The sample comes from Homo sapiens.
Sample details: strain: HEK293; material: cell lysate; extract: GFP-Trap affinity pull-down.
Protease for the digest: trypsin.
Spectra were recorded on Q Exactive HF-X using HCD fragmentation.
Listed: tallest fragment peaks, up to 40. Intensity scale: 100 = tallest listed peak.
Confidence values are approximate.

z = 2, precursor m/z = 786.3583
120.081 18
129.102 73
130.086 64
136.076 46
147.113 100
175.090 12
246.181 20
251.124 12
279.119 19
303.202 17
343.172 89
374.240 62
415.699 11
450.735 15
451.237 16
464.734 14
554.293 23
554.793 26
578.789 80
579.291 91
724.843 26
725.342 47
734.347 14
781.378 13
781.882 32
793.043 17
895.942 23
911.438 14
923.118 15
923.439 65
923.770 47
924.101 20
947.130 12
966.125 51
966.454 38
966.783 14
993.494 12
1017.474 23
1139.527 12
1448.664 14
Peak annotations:
147.11	y1
1139.53	y11
129.10	y1-H2O
130.09	y1-NH3
1017.47	b10-H2O
175.09	a2
120.08	imm. F
Best match: AMTEDGFLAVCSEAK
Certainty: 60%
Precursor neutral mass: 1570.702 Da